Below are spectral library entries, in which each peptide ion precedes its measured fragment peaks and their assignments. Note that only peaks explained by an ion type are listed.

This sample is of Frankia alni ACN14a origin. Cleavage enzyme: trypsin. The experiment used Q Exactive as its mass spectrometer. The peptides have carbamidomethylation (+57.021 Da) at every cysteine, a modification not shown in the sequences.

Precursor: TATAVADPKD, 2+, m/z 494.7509
70.066;127 "imm. P"
72.082;77 "imm. V"
74.061;112 "a1"
84.082;77 "imm. K-NH3"
145.097;764 "a2"
155.081;53 "b2-H2O"
171.113;54 "internal-AV"
173.092;614 "b2"
185.092;38 "internal-DP-CO"
213.088;32 "internal-DP"
226.155;500 "internal-PK"
256.129;110 "b3-H2O"
262.140;128 "y2"
272.161;45 "internal-TAV"
274.139;84 "b3"
286.141;44 "internal-VAD"
327.167;148 "b4-H2O"
341.184;47 "y3-H2O"
345.178;44 "b4"
359.193;1000 "y3"
426.235;45 "b5-H2O"
474.221;35 "y4"
545.259;108 "y5"
612.300;44 "b7-H2O"
644.324;135 "y6"
715.359;95 "y7"
816.409;130 "y8"
Confidence: 99%

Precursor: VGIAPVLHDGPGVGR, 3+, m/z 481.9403
110.072;143 "imm. H"
129.102;358 "a2"
157.097;245 "b2"
175.119;525 "y1"
232.140;130 "y2"
242.149;142 "internal-GIA"
268.165;149 "internal-APV"
270.182;224 "b3"
310.212;107 "internal-PVL"
331.208;399 "y3"
397.699;378 "y8 2+"
454.241;320 "y9 2+"
485.283;92 "y5"
495.267;91 "y10-NH3 2+"
503.775;101 "y10 2+"
542.305;744 "y6"
552.301;1000 "y11 2+"
562.298;118 "internal-PVLHD"
587.820;408 "y12 2+"
657.330;431 "y7"
672.877;180 "y14 2+"
794.391;533 "y8"
907.474;325 "y9"
1103.595;132 "y11"
Confidence: 99%

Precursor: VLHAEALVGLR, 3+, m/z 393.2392
86.097;1000 "imm. L/I"
110.072;227 "imm. H"
112.087;23 "imm. R-NH3"
143.118;165 "internal-GL-CO"
157.134;90 "internal-AL-CO"
158.093;120 "y1-NH3"
171.113;62 "internal-GL"
175.119;484 "y1"
185.129;23 "internal-AL"
185.165;140 "a2"
209.104;88 "internal-HA"
213.160;39 "b2"
222.650;79 "y4 2+"
251.151;86 "internal-LH"
288.202;64 "y2"
322.187;47 "internal-LHA"
328.196;44 "y3-NH3"
338.144;23 "internal-HAE"
345.225;933 "y3"
350.220;153 "b3"
409.182;80 "internal-HAEA"
421.254;83 "b4"
427.267;38 "y4-NH3"
444.293;642 "y4"
550.299;174 "b5"
557.378;49 "y5"
593.343;66 "a6"
621.336;387 "b6"
706.420;23 "a7"
734.421;137 "b7"
Confidence: 99%

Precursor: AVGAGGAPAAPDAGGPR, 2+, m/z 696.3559
129.066;11 "internal-GA"
143.118;80 "a2"
169.098;35 "internal-AP"
171.113;66 "b2"
175.120;62 "y1"
186.087;44 "internal-GAG"
212.104;11 "internal-GGP"
228.134;136 "b3"
240.135;55 "internal-APA"
243.108;40 "internal-GAGG"
257.125;63 "internal-AGGA"
271.177;38 "a4"
272.173;11 "y2"
283.140;23 "internal-GGAP"
297.156;12 "internal-GAPA"
299.172;27 "b4"
311.171;37 "internal-APAA"
328.197;26 "a5"
356.195;12 "b5"
395.201;13 "b6-H2O"
413.214;49 "b6"
454.733;134 "y10 2+"
456.258;73 "a7"
457.253;153 "y5"
466.241;83 "b7-H2O"
484.247;48 "b7"
669.331;167 "y7"
687.345;26 "p-H2O 2+"
740.375;71 "y8"
811.408;51 "y9"
908.459;1000 "y10"
979.496;61 "y11"
1036.518;83 "y12"
1093.542;180 "y13"
Confidence: 99%